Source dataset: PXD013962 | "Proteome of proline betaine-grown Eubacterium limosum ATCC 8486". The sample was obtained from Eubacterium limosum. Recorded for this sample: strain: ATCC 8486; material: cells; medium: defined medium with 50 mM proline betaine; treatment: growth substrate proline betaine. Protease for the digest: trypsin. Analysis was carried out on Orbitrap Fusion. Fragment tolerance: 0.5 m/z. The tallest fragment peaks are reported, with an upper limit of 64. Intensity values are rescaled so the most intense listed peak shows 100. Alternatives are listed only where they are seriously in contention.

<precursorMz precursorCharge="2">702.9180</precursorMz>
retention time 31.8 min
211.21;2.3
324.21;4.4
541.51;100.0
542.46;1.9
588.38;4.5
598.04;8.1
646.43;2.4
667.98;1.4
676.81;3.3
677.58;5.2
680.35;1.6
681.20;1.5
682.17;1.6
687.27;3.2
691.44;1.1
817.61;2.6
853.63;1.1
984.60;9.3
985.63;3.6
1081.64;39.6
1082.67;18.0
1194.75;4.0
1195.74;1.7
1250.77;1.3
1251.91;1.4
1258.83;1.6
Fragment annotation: {"y6": 588.38, "y10": 984.60, "y11": 1081.64, "y11++": 541.51, "y12": 1194.75, "y12++": 598.04, "y13++": 646.43, "b2": 211.21, "b3": 324.21, "b8": 817.61, "b13": 1258.83, "y10 13C": 985.63, "y11 13C": 1082.67, "y12 13C": 1195.74}
Ranked matches:
1) LPIPPSLVGPGMVK | 99%
Chemical formula: C66H113N15O16S; Cleavages seen: 6 of 13; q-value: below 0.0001; Precursor neutral mass: 1403.821 Da